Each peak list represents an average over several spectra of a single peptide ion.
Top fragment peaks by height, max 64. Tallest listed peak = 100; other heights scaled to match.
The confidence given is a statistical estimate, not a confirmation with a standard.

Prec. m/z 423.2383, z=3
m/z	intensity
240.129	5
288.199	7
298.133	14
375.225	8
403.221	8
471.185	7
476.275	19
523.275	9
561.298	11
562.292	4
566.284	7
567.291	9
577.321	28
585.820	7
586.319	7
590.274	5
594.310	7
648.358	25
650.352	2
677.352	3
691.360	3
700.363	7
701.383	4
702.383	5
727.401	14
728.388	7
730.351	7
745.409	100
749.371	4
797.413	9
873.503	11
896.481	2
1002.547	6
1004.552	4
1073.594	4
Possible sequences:
1) PPAEKPATTSLR 99%
Modifications: none
Formula: C55H94N16O18
Backbone bonds with an ion: 9 of 11
Fragment annotation: 288.199 [y_2], 298.133 [int. PAE], 375.225 [y_3], 476.275 [y_4], 523.275 [b_5], 577.321 [y_5], 585.820 [y_11(2+)], 586.319 [y_11(2+) iso1], 594.310 [int. PAEKPA], 648.358 [y_6], 691.360 [b_7], 727.401 [y_7-H2O], 728.388 [y_7-NH3], 745.409 [y_7], 873.503 [y_8], 1002.547 [y_9]

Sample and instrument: The material is from Zea mays. Fragmentation type: CID.